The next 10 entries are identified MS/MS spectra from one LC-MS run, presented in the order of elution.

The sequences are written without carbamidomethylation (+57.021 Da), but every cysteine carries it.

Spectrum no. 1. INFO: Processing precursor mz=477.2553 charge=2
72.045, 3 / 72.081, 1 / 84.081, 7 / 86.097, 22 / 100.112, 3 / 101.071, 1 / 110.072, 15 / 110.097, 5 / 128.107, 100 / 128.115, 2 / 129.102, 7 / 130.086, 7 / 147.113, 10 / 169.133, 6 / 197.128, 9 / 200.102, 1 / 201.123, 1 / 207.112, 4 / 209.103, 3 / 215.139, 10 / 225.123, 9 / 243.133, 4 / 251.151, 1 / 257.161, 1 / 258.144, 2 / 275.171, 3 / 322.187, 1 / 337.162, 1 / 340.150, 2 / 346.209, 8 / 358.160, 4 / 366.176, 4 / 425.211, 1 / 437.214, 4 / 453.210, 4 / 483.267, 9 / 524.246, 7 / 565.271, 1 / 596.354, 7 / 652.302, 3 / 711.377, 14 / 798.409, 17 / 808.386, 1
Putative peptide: [Acetyl]-LSDLHAQK - 0.85
Cleavages seen: 7 of 7
Fragment assignments:
y1: 147.113
y2: 275.171
y3: 346.209
y4: 483.267
y5: 596.354
y6: 711.377
y7: 798.409
b2: 243.133
b3: 358.160
y1-H2O: 129.102
y1-NH3: 130.086
y2-H2O: 257.161
y2-NH3: 258.144
b2-H2O: 225.123
b3-H2O: 340.150
a1: 128.107
a2: 215.139
int(AQ): 200.102
int(HA): 209.103
int(LH): 251.151
int(LHA): 322.187
int(HAQ): 337.162
int(DLH): 366.176
int(DLHA): 437.214
int(SDLH): 453.210
imm. K-NH3: 84.081
imm. L/I: 86.097
imm. Q: 101.071
imm. H: 110.072

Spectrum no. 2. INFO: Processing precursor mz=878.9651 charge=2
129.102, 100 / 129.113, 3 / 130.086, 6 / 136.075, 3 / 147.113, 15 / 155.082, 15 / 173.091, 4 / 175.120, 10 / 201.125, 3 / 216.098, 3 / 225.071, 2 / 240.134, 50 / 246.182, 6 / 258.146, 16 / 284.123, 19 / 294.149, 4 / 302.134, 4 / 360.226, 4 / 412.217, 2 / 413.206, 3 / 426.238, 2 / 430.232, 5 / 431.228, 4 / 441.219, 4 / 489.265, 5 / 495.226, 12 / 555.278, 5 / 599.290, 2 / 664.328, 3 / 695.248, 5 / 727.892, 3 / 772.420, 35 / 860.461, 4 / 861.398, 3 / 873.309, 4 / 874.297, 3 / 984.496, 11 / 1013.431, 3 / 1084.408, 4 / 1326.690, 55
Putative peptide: ATEKPGSALEPSVENVK at M+1 - 0.99
Cleavages seen: 8 of 16
Fragment assignments:
y1: 147.113
y2: 246.182
y3: 360.226
y4: 489.265
y7: 772.420
y13: 1326.690
y14^2: 727.892
b2: 173.091
b3: 302.134
b4: 430.232
b10: 984.496
y1-H2O: 129.102
y1-NH3: 130.086
b2-H2O: 155.082
b3-H2O: 284.123
b4-H2O: 412.217
b4-NH3: 413.206
int(GSA): 216.098
int(EK-H2O): 240.134
int(EK): 258.146
int(PGSALE): 555.278

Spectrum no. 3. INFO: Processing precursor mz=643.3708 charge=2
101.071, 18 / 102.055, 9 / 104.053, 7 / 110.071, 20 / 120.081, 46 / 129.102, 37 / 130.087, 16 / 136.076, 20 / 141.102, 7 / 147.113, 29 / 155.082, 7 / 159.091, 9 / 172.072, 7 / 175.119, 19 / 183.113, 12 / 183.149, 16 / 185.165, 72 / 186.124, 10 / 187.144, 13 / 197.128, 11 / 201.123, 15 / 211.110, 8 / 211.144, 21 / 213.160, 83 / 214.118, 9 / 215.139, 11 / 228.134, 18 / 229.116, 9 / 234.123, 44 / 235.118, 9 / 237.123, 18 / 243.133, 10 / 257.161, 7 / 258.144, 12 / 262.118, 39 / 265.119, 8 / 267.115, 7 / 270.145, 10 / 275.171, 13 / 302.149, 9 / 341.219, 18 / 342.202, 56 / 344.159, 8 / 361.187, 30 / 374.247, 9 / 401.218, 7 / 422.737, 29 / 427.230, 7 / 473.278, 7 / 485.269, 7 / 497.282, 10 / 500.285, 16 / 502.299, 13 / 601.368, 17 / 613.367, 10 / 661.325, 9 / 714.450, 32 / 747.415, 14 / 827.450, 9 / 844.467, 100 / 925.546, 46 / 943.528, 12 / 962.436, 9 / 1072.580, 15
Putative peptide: VLEVPPIQYAR at M+1 - 0.99
Cleavages seen: 5 of 10
Fragment assignments:
y1: 175.119
y6: 747.415
y7: 844.467
y7^2: 422.737
y8: 943.528
y9: 1072.580
b2: 213.160
b3: 342.202
a2: 185.165
imm. Q: 101.071
imm. E: 102.055
imm. Y: 136.076

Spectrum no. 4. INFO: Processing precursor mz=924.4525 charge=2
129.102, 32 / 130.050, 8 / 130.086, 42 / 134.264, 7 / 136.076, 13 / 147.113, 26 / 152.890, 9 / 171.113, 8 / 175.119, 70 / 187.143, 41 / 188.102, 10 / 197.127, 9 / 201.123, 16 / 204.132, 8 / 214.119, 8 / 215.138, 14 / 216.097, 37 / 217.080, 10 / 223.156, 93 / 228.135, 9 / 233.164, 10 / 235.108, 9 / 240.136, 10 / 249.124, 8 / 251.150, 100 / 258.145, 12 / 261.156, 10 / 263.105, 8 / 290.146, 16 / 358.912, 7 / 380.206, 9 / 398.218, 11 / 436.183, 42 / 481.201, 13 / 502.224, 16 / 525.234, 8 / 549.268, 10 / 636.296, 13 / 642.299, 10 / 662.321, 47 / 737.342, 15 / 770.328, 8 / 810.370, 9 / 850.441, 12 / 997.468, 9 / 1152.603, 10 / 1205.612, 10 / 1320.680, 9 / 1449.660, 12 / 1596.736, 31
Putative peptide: HLFEDQNILTSICEK at M+1 - 0.99
Cleavages seen: 10 of 14
Fragment assignments:
y1: 147.113
y3: 436.183
y4: 549.268
y5: 636.296
y6: 737.342
y7: 850.441
y10: 1205.612
y12: 1449.660
y13: 1596.736
b2: 251.150
b3: 398.218
b5: 642.299
b6: 770.328
b8: 997.468
y1-H2O: 129.102
y1-NH3: 130.086
y2-H2O: 258.145
b3-H2O: 380.206
a2: 223.156
int(LT-CO): 187.143
int(LT-H2O): 197.127
int(SI): 201.123
int(LT): 215.138
int(NI): 228.135
int(LF-CO): 233.164
int(LF): 261.156

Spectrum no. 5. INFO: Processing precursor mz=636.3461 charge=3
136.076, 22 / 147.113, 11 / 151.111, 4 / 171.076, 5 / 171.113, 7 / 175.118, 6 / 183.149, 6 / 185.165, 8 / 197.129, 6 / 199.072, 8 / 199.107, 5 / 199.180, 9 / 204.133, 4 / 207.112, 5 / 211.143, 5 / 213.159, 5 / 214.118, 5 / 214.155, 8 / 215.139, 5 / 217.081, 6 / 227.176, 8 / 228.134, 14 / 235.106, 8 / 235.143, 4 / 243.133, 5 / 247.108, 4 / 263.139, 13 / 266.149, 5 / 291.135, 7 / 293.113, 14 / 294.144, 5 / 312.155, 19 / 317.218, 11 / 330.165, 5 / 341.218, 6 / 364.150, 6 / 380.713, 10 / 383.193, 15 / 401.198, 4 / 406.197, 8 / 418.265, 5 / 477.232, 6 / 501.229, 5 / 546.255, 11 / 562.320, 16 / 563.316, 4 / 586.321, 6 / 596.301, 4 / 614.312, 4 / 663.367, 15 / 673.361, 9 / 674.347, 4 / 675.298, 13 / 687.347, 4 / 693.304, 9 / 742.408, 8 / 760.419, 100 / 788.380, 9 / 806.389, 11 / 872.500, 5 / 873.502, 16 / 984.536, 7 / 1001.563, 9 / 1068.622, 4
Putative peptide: ESLAYELVQLPTGSTGIK at M+1 - 0.99
Cleavages seen: 13 of 17
Fragment assignments:
y1: 147.113
y3: 317.218
y4: 418.265
y6: 562.320
y7: 663.367
y8: 760.419
y8^2: 380.713
y9: 873.502
y10: 1001.563
b2: 217.081
b3: 330.165
b4: 401.198
b6: 693.304
b7: 806.389
y8-H2O: 742.408
y10-NH3: 984.536
b2-H2O: 199.072
b3-H2O: 312.155
b4-H2O: 383.193
b5-H2O: 546.255
b6-H2O: 675.298
b7-H2O: 788.380
int(GI): 171.113
int(LP-CO): 183.149
int(LV-CO): 185.165
int(PT): 199.107
int(AY-CO): 207.112
int(LP): 211.143
int(LV): 213.159
int(EL-CO): 215.139
int(VQ): 228.134
int(AY): 235.106
int(EL): 243.133
int(YE): 293.113
int(LVQ): 341.218
int(AYE): 364.150
int(YEL): 406.197
int(LAYE): 477.232
int(PTGSTG): 501.229
imm. Y: 136.076

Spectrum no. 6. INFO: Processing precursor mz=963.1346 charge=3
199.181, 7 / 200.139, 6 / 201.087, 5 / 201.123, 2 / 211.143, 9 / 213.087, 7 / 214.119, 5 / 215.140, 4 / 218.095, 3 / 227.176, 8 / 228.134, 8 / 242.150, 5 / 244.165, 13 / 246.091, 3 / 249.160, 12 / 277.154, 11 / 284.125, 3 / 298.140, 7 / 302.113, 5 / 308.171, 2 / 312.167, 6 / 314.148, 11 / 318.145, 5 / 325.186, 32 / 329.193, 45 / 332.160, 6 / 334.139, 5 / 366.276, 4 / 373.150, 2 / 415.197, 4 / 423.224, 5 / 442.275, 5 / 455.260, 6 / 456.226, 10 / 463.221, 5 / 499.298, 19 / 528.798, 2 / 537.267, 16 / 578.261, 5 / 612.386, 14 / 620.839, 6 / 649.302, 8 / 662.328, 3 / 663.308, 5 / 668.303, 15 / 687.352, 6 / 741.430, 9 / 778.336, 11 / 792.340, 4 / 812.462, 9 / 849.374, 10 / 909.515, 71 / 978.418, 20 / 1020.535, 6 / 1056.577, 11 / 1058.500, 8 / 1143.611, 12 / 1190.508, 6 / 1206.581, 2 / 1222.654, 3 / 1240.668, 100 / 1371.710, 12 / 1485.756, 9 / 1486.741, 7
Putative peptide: YLWDAEAEPDPLNMPSFPAELGLPGR at M+2 - 0.95
Cleavages seen: 19 of 25
Fragment assignments:
y3: 329.193
y4: 442.275
y5: 499.298
y6: 612.386
y7: 741.430
y8: 812.462
y9: 909.515
y9^2: 455.260
y10: 1056.577
y10^2: 528.798
y11: 1143.611
y12: 1240.668
y12^2: 620.839
y13: 1371.710
y14: 1485.756
b2: 277.154
b4: 578.261
b5: 649.302
b6: 778.336
b7: 849.374
b8: 978.418
b10: 1190.508
y3-NH3: 312.167
y12-H2O: 1222.654
a2: 249.160
int(LN-CO): 200.139
int(AE): 201.087
int(PL): 211.143
int(PD): 213.087
int(NM-CO): 218.095
int(LN): 228.134
int(NM): 246.091
int(AEP): 298.140
int(WD): 302.113
int(PSF-H2O): 314.148
int(PLN): 325.186
int(PSF): 332.160
int(WDA): 373.150
int(LWD): 415.197
int(PDPL): 423.224
int(PLNM): 456.226
int(PDPLN): 537.267
int(PDPLNM): 668.303

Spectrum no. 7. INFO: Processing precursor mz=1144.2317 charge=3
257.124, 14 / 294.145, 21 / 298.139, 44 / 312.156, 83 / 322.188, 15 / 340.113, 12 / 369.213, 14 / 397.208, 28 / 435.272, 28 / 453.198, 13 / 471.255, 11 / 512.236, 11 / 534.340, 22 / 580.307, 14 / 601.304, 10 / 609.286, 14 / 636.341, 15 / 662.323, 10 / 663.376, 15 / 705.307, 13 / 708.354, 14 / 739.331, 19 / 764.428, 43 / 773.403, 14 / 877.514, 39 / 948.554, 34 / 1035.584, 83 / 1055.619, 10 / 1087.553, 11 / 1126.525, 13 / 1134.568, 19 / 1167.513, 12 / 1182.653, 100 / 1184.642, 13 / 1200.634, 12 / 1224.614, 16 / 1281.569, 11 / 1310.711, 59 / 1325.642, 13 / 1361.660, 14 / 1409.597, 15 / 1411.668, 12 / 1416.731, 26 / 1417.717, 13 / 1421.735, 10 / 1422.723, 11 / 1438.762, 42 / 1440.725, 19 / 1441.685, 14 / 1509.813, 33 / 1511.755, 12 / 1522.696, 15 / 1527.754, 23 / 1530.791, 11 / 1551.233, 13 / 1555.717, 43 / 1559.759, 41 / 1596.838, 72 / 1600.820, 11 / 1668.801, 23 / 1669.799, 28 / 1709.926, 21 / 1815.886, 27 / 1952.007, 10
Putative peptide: DPVPEAVSGDM[Oxidation]HNLNQLSAQQFSALTEVLFR at M+1 - 0.90 / DPVPEAVSGDMH[Oxidation]NLNQLSAQQFSALTEVLFR at M+1 - 0.05
Same sequence; the site is what is uncertain.
Cleavages seen: 18 of 30
Fragment assignments, taking the likeliest candidate:
y2: 322.188
y3: 435.272
y4: 534.340
y5: 663.376
y6: 764.428
y7: 877.514
y8: 948.554
y9: 1035.584
y10: 1182.653
y11: 1310.711
y12: 1438.762
y13: 1509.813
y14: 1596.838
y15: 1709.926
y17: 1952.007
y24^2: 1361.660
y28^2: 1559.759
b3: 312.156
b6: 609.286
b7: 708.354
y12-NH3: 1421.735
y28-NH3^2: 1551.233
b3-H2O: 294.145
int(QQ): 257.124
int(PEA): 298.139
int(VPEA): 397.208

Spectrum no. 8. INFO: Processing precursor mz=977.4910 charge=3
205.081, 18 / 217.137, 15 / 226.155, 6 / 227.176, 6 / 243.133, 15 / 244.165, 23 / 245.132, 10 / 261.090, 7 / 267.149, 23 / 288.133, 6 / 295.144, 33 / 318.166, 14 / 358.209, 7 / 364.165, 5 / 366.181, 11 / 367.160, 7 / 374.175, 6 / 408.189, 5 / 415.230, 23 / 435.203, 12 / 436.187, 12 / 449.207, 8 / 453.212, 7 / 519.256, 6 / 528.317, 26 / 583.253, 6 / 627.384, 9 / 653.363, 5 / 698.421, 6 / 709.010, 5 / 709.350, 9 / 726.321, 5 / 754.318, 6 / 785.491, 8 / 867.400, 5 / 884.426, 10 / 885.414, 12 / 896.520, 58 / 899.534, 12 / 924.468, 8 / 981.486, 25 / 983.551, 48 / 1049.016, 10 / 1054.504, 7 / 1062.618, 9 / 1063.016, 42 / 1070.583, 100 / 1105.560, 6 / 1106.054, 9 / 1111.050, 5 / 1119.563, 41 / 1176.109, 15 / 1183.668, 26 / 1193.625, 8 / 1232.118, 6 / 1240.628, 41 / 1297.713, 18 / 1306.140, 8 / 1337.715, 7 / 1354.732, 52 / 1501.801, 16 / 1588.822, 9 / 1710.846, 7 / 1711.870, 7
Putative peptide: RVITTTLNYMNQQFHNYILEMLGE at M+2 - 0.99
Cleavages seen: 12 of 23
Fragment assignments:
y2: 205.081
y3: 318.166
y4: 449.207
b7: 785.491
b8: 899.534
b10: 1193.625
b14: 1710.846
b15^2: 924.468
b16^2: 981.486
b17^2: 1063.016
b18^2: 1119.563
b19^2: 1176.109
b20^2: 1240.628
b21^2: 1306.140
b17-NH3^2: 1054.504
b18-NH3^2: 1111.050
b20-NH3^2: 1232.118
int(LEM): 374.175

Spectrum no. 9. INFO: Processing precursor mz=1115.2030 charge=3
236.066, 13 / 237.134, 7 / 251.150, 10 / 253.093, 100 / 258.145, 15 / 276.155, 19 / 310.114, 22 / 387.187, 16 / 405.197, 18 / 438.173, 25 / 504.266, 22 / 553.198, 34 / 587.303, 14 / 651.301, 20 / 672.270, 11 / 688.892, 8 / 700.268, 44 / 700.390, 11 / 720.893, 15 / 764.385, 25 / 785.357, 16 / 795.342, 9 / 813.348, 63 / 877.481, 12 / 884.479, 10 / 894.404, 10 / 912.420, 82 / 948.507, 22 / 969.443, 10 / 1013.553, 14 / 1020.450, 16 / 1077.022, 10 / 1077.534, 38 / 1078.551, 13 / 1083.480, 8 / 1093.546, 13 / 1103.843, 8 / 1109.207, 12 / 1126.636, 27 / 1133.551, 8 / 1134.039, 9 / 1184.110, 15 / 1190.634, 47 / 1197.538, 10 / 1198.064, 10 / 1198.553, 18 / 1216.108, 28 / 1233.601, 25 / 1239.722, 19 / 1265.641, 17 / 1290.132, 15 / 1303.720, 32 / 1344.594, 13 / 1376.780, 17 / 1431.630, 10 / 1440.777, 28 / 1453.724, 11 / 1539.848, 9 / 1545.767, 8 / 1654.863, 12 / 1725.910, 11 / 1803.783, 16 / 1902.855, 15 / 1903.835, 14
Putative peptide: DHGQDFLVGNNFSWADVHLLEAILM[Oxidation]VEEK at M+1 - 0.99
Cleavages seen: 26 of 28
Fragment assignments:
y2: 276.155
y3: 405.197
y4: 504.266
y5: 651.301
y6: 764.385
y7: 877.481
y8: 948.507
y10: 1190.634
y11: 1303.720
y12: 1440.777
y12^2: 720.893
y13: 1539.848
y14: 1654.863
y15: 1725.910
y21^2: 1216.108
y22^2: 1265.641
y27^2: 1545.767
b2: 253.093
b3: 310.114
b4: 438.173
b5: 553.198
b6: 700.268
b7: 813.348
b8: 912.420
b9: 969.443
b10: 1083.480
b11: 1197.538
b12: 1344.594
b13: 1431.630
b16: 1803.783
b17: 1902.855
b18^2: 1020.450
b20^2: 1133.551
b21^2: 1198.064
b23^2: 1290.132
y2-H2O: 258.145
y3-H2O: 387.187
y6-CH4SO: 700.390
y9-CH4SO: 1013.553
y10-CH4SO: 1126.636
y10-NH3^2: 587.303
y11-CH4SO: 1239.722
y12-CH4SO: 1376.780
y12-CH4SO^2: 688.892
y21-CH4SO^2: 1184.110
b7-H2O: 795.342
b8-H2O: 894.404
a6: 672.270
a7: 785.357
prec-CH4SO^3: 1093.546
prec-NH3^3: 1109.207
int(VH): 237.134
int(HL): 251.150

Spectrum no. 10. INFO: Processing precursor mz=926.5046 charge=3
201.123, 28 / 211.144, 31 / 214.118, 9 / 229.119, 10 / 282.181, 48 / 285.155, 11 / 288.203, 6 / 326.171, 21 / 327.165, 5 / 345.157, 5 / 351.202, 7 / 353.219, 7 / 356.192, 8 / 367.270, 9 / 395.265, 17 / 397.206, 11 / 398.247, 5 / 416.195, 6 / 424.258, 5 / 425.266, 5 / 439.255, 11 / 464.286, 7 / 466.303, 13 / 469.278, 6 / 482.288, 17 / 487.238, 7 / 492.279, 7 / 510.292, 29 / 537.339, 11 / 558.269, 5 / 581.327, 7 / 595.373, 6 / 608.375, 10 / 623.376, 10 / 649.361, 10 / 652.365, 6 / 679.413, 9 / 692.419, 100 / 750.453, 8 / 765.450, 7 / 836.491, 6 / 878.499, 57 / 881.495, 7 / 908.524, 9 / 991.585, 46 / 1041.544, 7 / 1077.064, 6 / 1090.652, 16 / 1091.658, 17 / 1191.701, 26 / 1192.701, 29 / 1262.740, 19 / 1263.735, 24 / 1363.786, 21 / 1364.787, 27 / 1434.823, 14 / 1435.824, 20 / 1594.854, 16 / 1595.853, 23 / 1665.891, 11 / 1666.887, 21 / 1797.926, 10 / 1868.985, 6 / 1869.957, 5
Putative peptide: DLPLALAAAAAMACATATVLWPLGHLR at M+3 - 0.99
Cleavages seen: 21 of 26
Fragment assignments:
y2: 288.203
y3: 425.266
y4: 482.288
y5: 595.373
y6: 692.419
y7: 878.499
y8: 991.585
y9: 1090.652
y10: 1191.701
y11: 1262.740
y12: 1363.786
y13: 1434.823
y14: 1594.854
y15: 1665.891
b2: 229.119
b3: 326.171
b4: 439.255
b5: 510.292
b6: 623.376
b8: 765.450
b9: 836.491
b5-H2O: 492.279
a2: 201.123
int(LP): 211.144
int(AAA): 214.118
int(PLA): 282.181
int(AAAA): 285.155
int(AAAM): 345.157
int(LPLA): 395.265
int(PLALA): 466.303
int(PLALAA): 537.339
y9 M+1: 1091.658
y10 M+1: 1192.701
y11 M+1: 1263.735
y12 M+1: 1364.787
y13 M+1: 1435.824
y14 M+1: 1595.853
y15 M+1: 1666.887

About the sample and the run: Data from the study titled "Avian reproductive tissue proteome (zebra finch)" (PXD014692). The sample was taken from Taeniopygia guttata. The sample: run type: fraction series; extract: RIPA buffer protein extract, SDS-PAGE in-gel tryptic digest. The proteins had been digested by trypsin. Run on Q Exactive, fragmented with HCD.